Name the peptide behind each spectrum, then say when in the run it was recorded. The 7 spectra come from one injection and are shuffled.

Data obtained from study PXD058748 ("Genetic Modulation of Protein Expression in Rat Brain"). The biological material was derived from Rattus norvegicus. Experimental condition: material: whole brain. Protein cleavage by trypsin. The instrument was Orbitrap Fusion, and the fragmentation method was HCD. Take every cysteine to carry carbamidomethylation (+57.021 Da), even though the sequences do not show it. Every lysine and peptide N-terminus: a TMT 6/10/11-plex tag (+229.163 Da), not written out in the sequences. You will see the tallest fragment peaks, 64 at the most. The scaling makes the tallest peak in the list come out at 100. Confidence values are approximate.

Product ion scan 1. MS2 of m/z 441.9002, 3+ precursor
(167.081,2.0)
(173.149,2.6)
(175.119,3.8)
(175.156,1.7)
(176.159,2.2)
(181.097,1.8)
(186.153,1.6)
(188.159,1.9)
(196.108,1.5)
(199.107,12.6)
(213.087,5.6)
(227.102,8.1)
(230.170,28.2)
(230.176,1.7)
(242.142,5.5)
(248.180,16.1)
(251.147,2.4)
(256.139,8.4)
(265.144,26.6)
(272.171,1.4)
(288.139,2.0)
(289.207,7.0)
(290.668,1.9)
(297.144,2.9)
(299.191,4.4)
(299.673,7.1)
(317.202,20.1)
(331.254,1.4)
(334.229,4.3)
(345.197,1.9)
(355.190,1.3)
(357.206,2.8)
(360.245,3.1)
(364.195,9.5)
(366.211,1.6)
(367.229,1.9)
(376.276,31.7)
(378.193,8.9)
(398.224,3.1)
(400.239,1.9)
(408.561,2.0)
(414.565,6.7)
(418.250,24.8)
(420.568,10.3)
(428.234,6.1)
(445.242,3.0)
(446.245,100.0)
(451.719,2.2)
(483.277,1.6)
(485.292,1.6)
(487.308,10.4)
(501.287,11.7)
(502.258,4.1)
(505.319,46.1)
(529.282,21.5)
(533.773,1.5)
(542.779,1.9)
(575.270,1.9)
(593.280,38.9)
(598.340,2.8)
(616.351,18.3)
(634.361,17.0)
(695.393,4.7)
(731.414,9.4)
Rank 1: SEM[+15.9949]PEEK (prob. 99%)
Labelled peaks: 199.107 internal PE-CO; 227.102 internal PE; 230.170 whole tag; 289.207 a1; 317.202 b1; 357.206 y4-H2O++; 366.211 y4++; 376.276 y1; 418.250 a2; 420.568 prec-CH4SO+++; 428.234 b2-H2O; 446.245 b2; 487.308 y2-H2O; 505.319 y2; 529.282 b3-CH4SO; 575.270 b3-H2O; 593.280 b3; 616.351 y3-H2O; 634.361 y3; 731.414 y4
RT (min): 12.6

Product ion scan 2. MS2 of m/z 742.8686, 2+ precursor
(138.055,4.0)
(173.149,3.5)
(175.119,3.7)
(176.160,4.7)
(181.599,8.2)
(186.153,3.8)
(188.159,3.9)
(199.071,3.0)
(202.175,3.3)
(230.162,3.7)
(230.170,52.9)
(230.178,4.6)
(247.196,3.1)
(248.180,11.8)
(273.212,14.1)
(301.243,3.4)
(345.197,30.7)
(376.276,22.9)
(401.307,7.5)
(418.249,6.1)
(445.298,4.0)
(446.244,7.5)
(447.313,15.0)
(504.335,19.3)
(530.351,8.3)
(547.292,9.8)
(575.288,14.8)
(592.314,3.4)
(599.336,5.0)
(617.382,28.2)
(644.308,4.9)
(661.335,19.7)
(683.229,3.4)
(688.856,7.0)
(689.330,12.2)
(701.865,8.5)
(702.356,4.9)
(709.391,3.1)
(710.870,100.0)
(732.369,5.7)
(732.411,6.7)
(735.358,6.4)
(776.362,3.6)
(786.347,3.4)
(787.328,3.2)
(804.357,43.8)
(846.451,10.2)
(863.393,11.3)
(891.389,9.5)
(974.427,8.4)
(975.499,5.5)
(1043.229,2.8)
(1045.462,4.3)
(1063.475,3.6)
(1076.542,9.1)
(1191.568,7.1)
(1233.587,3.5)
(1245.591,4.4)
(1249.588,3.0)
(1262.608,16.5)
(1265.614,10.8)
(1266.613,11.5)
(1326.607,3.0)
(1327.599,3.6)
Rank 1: DTENDSM[+15.9949]AK (prob. 99%)
Labelled peaks: 230.170 whole tag; 345.197 b1; 376.276 y1; 418.249 a2; 446.244 b2; 447.313 y2; 530.351 y3-CH4SO; 547.292 a3; 575.288 b3; 617.382 y4-CH4SO; 661.335 a4; 689.330 b4; 710.870 prec-CH4SO++; 732.411 y5-CH4SO; 776.362 a5; 786.347 b5-H2O; 787.328 b5-NH3; 804.357 b5; 846.451 y6-CH4SO; 863.393 a6; 891.389 b6; 974.427 b7-CH4SO; 975.499 y7-CH4SO; 1045.462 b8-CH4SO; 1076.542 y8-CH4SO
RT (min): 11.6

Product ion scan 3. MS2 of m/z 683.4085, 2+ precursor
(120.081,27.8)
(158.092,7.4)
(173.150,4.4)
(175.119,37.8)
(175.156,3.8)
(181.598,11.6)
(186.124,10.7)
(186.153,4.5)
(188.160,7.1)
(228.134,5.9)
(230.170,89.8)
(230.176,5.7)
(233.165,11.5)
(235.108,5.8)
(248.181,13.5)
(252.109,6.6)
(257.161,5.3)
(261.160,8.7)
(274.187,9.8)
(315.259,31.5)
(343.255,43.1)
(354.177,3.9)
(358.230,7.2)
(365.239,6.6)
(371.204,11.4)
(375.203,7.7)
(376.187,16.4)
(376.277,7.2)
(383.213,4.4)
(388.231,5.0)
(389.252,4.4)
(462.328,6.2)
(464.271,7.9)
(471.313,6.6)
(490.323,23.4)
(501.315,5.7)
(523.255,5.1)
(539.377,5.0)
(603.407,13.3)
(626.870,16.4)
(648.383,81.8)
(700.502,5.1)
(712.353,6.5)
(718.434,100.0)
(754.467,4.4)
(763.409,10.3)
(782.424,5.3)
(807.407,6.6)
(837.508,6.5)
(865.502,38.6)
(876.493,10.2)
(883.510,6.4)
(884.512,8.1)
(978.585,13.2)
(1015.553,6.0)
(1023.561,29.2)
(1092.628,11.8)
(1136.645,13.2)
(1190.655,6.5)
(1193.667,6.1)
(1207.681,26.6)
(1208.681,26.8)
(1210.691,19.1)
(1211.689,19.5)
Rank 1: LFLDFLNVR (prob. 99%)
Labelled peaks: 120.081 imm. F; 158.092 y1-NH3; 175.119 y1; 228.134 internal LN; 230.170 whole tag; 233.165 internal FL-CO; 257.161 y2-NH3; 261.160 internal FL; 274.187 y2; 315.259 a1; 343.255 b1; 371.204 y3-NH3; 375.203 internal FLN; 376.187 internal FLD; 388.231 y3; 462.328 a2; 490.323 b2; 501.315 y4; 523.255 internal FLDF; 603.407 b3; 648.383 y5; 718.434 b4; 763.409 y6; 837.508 a5; 865.502 b5; 876.493 y7; 978.585 b6; 1023.561 y8; 1092.628 b7
RT (min): 63.7

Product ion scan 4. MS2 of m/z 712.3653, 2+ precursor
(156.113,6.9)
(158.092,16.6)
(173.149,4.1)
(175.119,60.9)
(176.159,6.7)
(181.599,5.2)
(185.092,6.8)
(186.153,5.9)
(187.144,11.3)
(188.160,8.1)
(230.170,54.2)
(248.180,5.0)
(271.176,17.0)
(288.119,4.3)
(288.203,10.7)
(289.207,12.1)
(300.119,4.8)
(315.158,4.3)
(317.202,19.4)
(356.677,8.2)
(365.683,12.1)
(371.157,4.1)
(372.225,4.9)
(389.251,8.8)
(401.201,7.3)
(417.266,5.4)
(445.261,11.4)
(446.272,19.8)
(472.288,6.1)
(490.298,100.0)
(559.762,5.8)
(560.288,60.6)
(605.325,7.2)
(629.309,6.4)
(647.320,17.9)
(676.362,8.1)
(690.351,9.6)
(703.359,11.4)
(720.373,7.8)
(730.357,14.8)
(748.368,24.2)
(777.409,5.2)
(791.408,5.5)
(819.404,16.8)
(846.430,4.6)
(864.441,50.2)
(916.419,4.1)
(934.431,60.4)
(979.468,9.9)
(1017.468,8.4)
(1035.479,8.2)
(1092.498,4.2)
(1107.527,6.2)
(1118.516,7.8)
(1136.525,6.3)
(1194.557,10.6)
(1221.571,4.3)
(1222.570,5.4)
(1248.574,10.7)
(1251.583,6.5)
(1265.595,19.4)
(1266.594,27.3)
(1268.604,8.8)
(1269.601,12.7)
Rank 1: SQDSTADTTLR (prob. 99%)
Labelled peaks: 158.092 y1-NH3; 175.119 y1; 230.170 whole tag; 271.176 y2-NH3; 288.119 internal TAD; 288.203 y2; 289.207 a1; 317.202 b1; 372.225 y3-NH3; 389.251 y3; 417.266 a2; 445.261 b2; 472.288 y4-H2O; 490.298 y4; 560.288 b3; 605.325 y5; 629.309 b4-H2O; 647.320 b4; 676.362 y6; 703.359 prec-H2O++; 720.373 a5; 730.357 b5-H2O; 748.368 b5; 777.409 y7; 791.408 a6; 819.404 b6; 846.430 y8-H2O; 864.441 y8; 916.419 b7-H2O; 934.431 b7; 979.468 y9; 1017.468 b8-H2O; 1035.479 b8; 1107.527 y10; 1118.516 b9-H2O; 1136.525 b9
RT (min): 13.9

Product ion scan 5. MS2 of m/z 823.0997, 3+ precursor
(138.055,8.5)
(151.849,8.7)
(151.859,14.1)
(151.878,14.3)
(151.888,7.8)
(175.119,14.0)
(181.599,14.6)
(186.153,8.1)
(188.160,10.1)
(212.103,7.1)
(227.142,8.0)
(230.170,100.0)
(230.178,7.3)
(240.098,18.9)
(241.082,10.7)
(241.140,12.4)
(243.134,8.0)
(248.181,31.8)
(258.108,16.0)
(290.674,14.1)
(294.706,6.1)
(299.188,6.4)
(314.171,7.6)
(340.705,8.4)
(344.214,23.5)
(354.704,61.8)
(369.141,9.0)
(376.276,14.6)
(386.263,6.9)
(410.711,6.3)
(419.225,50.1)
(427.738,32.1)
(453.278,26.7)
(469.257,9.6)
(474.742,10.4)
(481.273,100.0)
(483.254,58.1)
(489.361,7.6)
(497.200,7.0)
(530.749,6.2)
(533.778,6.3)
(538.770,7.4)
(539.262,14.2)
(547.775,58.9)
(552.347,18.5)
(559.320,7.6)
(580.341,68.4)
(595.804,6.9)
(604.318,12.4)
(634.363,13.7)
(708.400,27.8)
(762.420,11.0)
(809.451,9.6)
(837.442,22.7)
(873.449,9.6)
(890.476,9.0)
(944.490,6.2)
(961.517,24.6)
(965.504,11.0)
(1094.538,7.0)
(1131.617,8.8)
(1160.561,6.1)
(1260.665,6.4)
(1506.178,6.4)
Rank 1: NHVQEQELEAVAQQKEE (prob. 99%)
Labelled peaks: 230.170 whole tag; 240.098 internal QE-H2O; 241.140 b2++; 243.134 internal EL; 258.108 internal QE; 290.674 b3++; 314.171 internal LEA; 344.214 b1; 354.704 b4++; 410.711 b5-NH3++; 419.225 b5++; 453.278 a2; 474.742 b6-NH3++; 481.273 b2; 483.254 b6++; 538.770 b7-H2O++; 539.262 b7-NH3++; 547.775 b7++; 552.347 a3; 580.341 b3; 595.804 b8-NH3++; 604.318 b8++; 634.363 y3; 708.400 b4; 762.420 y4; 809.451 a5; 837.442 b5; 873.449 y5-NH3; 890.476 y5; 961.517 y6; 965.504 b6; 1094.538 b7; 1131.617 y8; 1260.665 y9
RT (min): 30.1

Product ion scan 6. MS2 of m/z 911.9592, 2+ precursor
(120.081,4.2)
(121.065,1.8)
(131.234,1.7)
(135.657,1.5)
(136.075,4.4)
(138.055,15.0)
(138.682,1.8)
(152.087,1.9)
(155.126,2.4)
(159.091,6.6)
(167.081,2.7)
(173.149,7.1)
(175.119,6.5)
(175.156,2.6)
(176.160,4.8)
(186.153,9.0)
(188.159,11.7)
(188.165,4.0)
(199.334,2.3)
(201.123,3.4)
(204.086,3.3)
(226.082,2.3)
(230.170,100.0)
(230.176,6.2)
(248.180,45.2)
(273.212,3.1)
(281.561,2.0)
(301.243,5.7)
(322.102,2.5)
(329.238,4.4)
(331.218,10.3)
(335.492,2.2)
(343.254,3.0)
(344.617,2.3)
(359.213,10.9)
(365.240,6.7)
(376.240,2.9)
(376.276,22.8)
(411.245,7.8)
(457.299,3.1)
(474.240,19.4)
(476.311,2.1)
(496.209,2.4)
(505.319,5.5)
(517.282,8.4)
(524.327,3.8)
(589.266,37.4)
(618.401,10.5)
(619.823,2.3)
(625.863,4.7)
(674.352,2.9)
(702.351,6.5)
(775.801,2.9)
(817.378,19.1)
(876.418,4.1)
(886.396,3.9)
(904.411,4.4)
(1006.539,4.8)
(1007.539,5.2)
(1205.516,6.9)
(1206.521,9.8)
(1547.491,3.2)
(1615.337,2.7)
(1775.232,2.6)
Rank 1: EDDLDSWDLEK (prob. 99%)
Labelled peaks: 159.091 imm. W; 230.170 whole tag; 331.218 a1; 359.213 b1; 376.276 y1; 474.240 b2; 505.319 y2; 589.266 b3; 618.401 y3; 674.352 a4; 702.351 b4; 817.378 b5; 876.418 a6; 886.396 b6-H2O; 904.411 b6; 1006.539 y6; 1007.539 y6 isotope; 1205.516 b8; 1206.521 b8 isotope
RT (min): 44.0

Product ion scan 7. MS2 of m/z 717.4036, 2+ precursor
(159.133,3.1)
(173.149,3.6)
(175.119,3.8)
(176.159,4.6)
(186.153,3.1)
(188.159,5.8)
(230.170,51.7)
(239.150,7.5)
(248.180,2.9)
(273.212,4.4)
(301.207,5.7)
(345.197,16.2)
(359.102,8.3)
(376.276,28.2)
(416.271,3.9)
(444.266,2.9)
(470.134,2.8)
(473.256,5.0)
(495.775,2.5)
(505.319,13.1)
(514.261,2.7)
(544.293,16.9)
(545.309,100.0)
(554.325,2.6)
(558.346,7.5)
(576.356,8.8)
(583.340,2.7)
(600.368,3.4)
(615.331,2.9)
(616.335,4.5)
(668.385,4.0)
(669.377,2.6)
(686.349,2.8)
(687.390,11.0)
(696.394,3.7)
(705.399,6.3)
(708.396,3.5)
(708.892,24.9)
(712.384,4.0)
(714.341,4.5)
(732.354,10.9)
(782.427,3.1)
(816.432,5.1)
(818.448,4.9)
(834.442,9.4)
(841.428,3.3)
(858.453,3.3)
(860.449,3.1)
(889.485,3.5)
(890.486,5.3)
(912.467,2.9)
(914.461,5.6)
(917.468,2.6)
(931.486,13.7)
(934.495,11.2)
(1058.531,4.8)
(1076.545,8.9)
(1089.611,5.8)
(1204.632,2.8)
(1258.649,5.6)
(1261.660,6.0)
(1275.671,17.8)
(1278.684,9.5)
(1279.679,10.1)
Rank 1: DVREEAEK (prob. 99%)
Labelled peaks: 230.170 whole tag; 345.197 b1; 376.276 y1; 416.271 a2; 444.266 b2; 495.775 y6++; 505.319 y2; 514.261 internal VREE; 545.309 y7++; 558.346 y3-H2O; 576.356 y3; 583.340 b3-NH3; 600.368 b3; 687.390 y4-H2O; 705.399 y4; 708.396 prec-H2O++; 708.892 prec-NH3++; 712.384 b4-NH3; 816.432 y5-H2O; 834.442 y5; 841.428 b5-NH3; 858.453 b5; 912.467 b6-NH3; 1058.531 b7; 1089.611 y7
RT (min): 14.2